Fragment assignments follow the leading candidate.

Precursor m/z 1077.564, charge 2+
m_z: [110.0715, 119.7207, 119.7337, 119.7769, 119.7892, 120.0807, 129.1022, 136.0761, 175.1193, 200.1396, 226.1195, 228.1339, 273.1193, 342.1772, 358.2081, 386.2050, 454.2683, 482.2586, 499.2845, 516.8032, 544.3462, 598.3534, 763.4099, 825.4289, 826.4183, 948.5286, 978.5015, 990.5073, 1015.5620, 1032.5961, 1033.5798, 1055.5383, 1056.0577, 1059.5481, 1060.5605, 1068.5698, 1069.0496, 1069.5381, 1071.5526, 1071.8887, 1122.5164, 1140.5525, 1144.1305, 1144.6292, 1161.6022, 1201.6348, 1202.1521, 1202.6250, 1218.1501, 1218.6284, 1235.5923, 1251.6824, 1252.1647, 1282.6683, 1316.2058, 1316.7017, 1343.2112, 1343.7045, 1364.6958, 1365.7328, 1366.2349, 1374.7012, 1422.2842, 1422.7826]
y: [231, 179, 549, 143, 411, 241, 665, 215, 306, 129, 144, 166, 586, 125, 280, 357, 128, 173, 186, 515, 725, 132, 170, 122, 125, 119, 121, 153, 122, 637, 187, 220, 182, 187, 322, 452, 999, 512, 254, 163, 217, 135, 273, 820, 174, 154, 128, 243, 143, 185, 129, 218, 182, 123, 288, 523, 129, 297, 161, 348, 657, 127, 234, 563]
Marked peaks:
m/z 175.1193: y1+ +R
m/z 763.4099: y7+
m/z 1032.5961: y9+ +LR
m/z 516.8032: y9++
m/z 228.1339: b2+ +LN
m/z 342.1772: b3+ +N
m/z 1122.5164: b10+
m/z 1235.5923: b11+ +L
m/z 990.5073: b18++
m/z 1015.5620: y9-NH3+
m/z 1201.6348: y11-NH3+
m/z 1364.6958: y12-NH3+
m/z 1374.7012: b12-NH3+
m/z 200.1396: a2+
m/z 1068.5698: prec-H2O++
m/z 1069.0496: prec-NH3++
m/z 120.0807: immonium F
m/z 136.0761: immonium Y
Ranking:
* LNNFNGLYADLRGTTLCLR	0.90
Calculated mass: 2153.1052 Da
Explained intensity: 28%
Cleavages seen: 6 of 18
Protein match: D-3-phosphoglycerate dehydrogenase (Amuc_0705, B2UQ07)
Residues: 437-455
Measured neutral mass: 2153.113 Da
Order not fixed by the main ion series: L1-N2, F4-D10, G13-L18
Looks chimeric with: TGNILVEVDPKYFRPAEVEQLLGDPTKAK, 3+, precursor 1076.59. Ions: b3+ 273.1193, b4+ 386.2050, b5+ 499.2845, y5+ 544.3462, b6+ 598.3534

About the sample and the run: The biological source of the sample is Akkermansia muciniphila ATCC BAA-835. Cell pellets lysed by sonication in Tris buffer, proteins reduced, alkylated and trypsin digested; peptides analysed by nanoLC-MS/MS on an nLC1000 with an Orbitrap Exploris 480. The sample: strain: MucT (ATCC BAA-835); material: cells; medium: basal medium; treatment: vehicle control; time: 21 h. Digestion enzyme: trypsin. Acquisition details: instrument Orbitrap Exploris 480, fragmentation HCD.